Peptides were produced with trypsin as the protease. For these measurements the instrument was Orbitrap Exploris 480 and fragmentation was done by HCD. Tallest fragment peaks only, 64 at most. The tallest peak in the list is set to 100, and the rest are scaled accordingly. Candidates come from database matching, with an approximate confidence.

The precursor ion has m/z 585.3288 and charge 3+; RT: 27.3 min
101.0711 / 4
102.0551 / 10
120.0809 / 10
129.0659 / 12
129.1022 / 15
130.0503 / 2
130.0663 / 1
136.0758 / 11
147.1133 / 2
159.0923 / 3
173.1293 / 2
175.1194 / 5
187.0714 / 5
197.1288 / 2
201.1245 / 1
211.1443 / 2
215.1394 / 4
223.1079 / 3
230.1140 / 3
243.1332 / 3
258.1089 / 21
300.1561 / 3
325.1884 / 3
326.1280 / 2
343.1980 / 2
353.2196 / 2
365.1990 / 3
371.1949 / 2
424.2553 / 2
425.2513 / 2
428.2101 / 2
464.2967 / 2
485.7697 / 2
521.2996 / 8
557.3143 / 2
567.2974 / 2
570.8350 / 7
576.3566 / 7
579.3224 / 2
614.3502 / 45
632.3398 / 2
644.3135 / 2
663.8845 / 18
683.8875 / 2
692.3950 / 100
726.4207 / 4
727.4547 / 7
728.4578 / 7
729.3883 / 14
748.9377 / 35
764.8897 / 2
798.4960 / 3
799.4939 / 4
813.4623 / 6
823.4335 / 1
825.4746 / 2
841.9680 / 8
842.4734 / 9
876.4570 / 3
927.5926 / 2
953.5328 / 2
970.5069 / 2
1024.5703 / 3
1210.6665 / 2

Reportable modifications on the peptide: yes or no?
None to report.

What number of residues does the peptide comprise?
17 residues.

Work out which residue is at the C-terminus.
R (arginine).

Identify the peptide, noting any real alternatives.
{"AGELGVSVAQVGNQLRR": "very high"}

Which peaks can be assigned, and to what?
{"175.1194": "y1", "521.2996": "y9++", "570.8350": "y10++", "614.3502": "y11++", "663.8845": "y12++", "692.3950": "y13++", "748.9377": "y14++", "813.4623": "y15++", "841.9680": "y16++", "129.0659": "b2", "258.1089": "b3", "371.1949": "b4", "428.2101": "b5", "825.4746": "y7-NH3", "953.5328": "y8-NH3", "1024.5703": "y9-NH3", "1210.6665": "y11-NH3", "683.8875": "y13-NH3++", "101.0711": "a2", "230.1140": "a3", "343.1980": "a4", "579.3224": "precursor-H2O+++", "187.0714": "internal GE", "215.1394": "internal EL-CO", "243.1332": "internal EL", "300.1561": "internal GEL", "102.0551": "imm. E", "842.4734": "y16++ isotope"}

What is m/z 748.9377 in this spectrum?
Assignment for m/z 748.9377: y14++, i.e. the last 14 residues (LGVSVAQVGNQLRR), charge 2+.

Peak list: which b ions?
b2, b3, b4 and b5.